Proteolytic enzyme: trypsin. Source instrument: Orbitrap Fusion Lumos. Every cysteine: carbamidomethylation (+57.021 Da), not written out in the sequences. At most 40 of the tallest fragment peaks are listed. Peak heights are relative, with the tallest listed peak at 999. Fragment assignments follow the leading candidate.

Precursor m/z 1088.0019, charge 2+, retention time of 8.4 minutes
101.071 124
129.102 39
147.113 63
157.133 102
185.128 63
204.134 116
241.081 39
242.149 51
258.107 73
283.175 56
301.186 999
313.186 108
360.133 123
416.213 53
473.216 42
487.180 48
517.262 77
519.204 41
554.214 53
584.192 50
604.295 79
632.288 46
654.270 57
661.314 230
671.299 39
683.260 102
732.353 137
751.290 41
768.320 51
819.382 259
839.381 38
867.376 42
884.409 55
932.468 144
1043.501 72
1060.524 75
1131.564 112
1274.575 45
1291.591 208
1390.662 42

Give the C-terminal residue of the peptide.
K, lysine.

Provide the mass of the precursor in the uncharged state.
With 1.00728 as the proton mass, (m/z − 1.00728) × 2 = 2173.989 Da.

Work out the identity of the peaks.
147.113 [y1] | 204.134 [y2] | 301.186 [y3] | 416.213 [y4] | 517.262 [y5] | 604.295 [y6] | 661.314 [y7] | 732.353 [y8] | 819.382 [y9] | 932.468 [y10] | 1060.524 [y11] | 1131.564 [y12] | 1291.591 [y13] | 1390.662 [y14] | 185.128 [b2] | 313.186 [b3] | 671.299 [b6] | 884.409 [b8] | 129.102 [y1-H2O] | 283.175 [y3-H2O] | 1043.501 [y11-NH3] | 1274.575 [y13-NH3] | 654.270 [b6-NH3] | 768.320 [b7-NH3] | 157.133 [a2] | 242.149 [int LQ] | 258.107 [int QE] | 360.133 [int CAQ] | 473.216 [int CAQL] | 487.180 [int QEND] | 101.071 [imm(Q)]

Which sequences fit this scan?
{"ALQENDNVCAQLSAGSTDPGK": "very high"}

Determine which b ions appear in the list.
b2, b3, b6 and b8.

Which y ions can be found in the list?
y1, y2, y3, y4, y5, y6, y7, y8, y9, y10, y11, y12, y13 and y14.

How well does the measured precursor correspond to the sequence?
We calculate m/z 1088.0028, so the error is -0.8 ppm.